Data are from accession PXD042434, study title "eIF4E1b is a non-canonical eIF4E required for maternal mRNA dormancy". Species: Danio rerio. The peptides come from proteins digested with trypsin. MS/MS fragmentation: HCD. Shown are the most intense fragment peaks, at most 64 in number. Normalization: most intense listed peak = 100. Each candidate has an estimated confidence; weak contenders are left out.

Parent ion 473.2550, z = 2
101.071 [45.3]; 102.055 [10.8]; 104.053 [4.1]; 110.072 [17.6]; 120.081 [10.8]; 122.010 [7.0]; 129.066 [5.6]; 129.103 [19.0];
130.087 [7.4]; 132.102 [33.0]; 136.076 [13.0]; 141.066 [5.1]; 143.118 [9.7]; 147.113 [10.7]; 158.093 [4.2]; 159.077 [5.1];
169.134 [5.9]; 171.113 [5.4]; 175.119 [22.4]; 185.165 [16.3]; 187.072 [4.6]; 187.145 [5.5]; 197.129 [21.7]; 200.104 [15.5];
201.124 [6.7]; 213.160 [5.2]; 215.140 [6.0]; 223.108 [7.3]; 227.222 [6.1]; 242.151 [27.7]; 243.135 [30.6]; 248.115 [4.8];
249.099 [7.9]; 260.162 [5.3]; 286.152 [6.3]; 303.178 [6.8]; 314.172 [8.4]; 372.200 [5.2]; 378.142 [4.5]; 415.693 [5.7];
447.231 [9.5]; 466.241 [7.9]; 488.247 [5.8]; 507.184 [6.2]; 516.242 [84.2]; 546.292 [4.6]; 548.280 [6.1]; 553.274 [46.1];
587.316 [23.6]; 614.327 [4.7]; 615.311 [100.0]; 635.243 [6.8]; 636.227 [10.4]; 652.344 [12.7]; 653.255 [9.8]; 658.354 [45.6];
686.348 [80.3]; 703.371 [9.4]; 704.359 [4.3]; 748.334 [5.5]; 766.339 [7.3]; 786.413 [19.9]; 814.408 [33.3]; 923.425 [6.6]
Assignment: RETEVAQL (98%)
Theoretical neutral mass: 944.4927 Da
Precursor mass error: +2.9 ppm
Share of listed intensity explained: 56%
Protein match: Myosin-9 isoform X1 (myh9b, A0AC58J082)
Residues: 1168-1175
Taxon: Danio rerio
Precursor neutral mass: 944.495 Da
Specificity: one end was not made by the enzyme
Order taken from the database: R1-E2, T3-E4
Peaks accounted for: [(132.102, "y1"), (260.162, "y2"), (286.152, "b2"), (516.242, "b4"), (615.311, "b5"), (686.348, "b6"), (814.408, "b7"), (242.151, "y2-H2O"), (243.135, "y2-NH3"), (314.172, "y3-NH3"), (488.247, "a4"), (587.316, "a5"), (658.354, "a6"), (786.413, "a7"), (101.071, "imm. Q"), (102.055, "imm. E")]